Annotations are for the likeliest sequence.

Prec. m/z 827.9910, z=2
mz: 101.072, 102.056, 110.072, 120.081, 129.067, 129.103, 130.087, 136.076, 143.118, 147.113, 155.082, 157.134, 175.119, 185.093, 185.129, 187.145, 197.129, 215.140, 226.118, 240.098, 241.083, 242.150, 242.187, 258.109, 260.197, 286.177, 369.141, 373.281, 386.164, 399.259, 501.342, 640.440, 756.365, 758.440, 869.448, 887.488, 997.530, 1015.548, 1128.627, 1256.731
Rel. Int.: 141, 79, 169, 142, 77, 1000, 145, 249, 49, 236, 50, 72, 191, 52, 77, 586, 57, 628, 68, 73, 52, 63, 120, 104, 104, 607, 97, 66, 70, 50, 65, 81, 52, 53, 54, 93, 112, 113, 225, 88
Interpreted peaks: 129.103 is y1-H2O | 215.140 is b2 | 286.177 is b3 | 187.145 is a2 | 147.113 is y1 | 1128.627 is y9 | 130.087 is y1-NH3 | 101.072 is Q immonium | 242.187 is y2-H2O | 1015.548 is y8 | 997.530 is y8-H2O | 258.109 is internal-QE | 260.197 is y2 | 887.488 is y7 | 1256.731 is y10 | 640.440 is b6 | 102.056 is E immonium | 185.129 is internal-LA | 240.098 is internal-QE-H2O | 157.134 is internal-LA-CO | 373.281 is y3 | 501.342 is y4 | 242.150 is internal-LQ | 197.129 is b2-H2O | 758.440 is y6 | 399.259 is b4
Suggested sequence: TLALKLQEQEQLLK
Est. probability: 99%
Modifications: none
Monoisotopic mass: 1653.9665 Da
Share of listed intensity explained: 79%
Bond coverage: 11 of 13
From protein: Guanylate-binding protein 1 (GBP1, P32455)
Position in protein: 549-562
Species: Homo sapiens
Stretches of unproven order: T1-L2, Q9-E10

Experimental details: The sample was sourced from Homo sapiens. Experimental condition: material: peripheral blood mononuclear cells; treatment: inflammatory stimulation; extract: cytoplasmic protein fraction; method: Q Exactive, shotgun LC-MS/MS. Cleavage enzyme: trypsin. The peptide ions were fragmented by HCD.